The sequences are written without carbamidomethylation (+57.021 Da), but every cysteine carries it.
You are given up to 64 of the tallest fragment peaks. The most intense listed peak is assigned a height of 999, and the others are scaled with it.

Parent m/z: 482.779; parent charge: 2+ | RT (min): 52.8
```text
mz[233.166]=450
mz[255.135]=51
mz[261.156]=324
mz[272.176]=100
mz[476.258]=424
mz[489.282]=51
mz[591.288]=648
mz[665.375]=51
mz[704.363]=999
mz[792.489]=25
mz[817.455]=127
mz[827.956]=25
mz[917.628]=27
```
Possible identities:
1. FLLDSIKE (prob. 90%)
Modifications: none | Theoretical neutral mass: 963.5277 Da | Matched intensity: 92% | Order not fixed by the main ion series: F1-L2, S5-K7
Peaks accounted for: 233.166: a2, 261.156: b2, 476.258: y4, 489.282: b4, 591.288: y5, 704.363: y6, 817.455: b7

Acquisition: Proteins were subjected to digestion with trypsin.